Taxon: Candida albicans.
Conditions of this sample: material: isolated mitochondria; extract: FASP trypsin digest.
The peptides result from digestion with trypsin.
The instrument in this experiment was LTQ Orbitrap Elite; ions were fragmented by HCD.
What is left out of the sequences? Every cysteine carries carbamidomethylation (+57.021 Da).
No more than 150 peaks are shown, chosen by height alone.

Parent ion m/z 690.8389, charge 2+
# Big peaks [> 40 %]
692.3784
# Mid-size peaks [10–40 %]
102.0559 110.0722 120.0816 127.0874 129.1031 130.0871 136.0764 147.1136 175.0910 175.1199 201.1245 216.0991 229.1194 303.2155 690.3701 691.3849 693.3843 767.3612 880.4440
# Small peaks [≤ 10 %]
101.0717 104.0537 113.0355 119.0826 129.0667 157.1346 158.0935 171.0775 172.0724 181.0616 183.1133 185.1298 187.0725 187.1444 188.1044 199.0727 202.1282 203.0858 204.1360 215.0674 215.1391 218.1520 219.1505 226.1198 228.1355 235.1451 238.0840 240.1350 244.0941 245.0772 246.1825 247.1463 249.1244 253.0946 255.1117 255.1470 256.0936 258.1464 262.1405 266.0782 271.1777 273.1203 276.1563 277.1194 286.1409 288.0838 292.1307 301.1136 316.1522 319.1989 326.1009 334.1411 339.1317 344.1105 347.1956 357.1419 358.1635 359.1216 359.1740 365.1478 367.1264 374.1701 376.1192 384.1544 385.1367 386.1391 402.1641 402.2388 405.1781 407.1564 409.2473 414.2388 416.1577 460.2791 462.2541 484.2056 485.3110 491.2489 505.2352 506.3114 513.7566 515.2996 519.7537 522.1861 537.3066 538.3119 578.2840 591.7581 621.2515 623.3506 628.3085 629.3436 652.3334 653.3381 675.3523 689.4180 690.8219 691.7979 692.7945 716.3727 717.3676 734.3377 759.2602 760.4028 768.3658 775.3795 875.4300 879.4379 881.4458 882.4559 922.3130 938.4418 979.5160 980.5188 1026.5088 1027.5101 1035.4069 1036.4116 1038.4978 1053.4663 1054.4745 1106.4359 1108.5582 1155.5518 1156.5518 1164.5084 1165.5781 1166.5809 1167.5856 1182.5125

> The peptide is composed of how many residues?
13 residues in total.

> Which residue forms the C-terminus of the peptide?
Lysine (K).

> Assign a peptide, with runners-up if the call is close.
TNGEVIDDGAYVK (very strong, 99%)

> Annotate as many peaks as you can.
147.11 is y1, 246.18 is y2, 409.25 is y3, 537.31 is y5, 652.33 is y6, 767.36 is y7, 880.44 is y8, 979.52 is y9, 1108.56 is y10, 1165.58 is y11, 216.10 is b2, 273.12 is b3, 402.16 is b4, 129.10 is y1-18, 130.09 is y1-17, 199.07 is b2-17, 255.11 is b3-18, 256.09 is b3-17, 384.15 is b4-18, 385.14 is b4-17, 484.21 is b5-17, 188.10 is a2, 374.17 is a4, 244.09 is int DGA, 286.14 is int GEV, 288.08 is int DDG, 292.13 is int GAY, 301.11 is int NGE, 359.12 is int DDGA, 407.16 is int DGAY, 102.06 is immonium E, 136.08 is immonium Y, 386.14 is b4-17 isotope, 538.31 is y5 isotope, 653.34 is y6 isotope, 768.37 is y7 isotope, 881.45 is y8 isotope, 882.46 is y8 2nd isotope, 980.52 is y9 isotope, 1166.58 is y11 isotope, 1167.59 is y11 2nd isotope

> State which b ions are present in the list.
b2, b3 and b4.

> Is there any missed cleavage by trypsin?
Count: 0.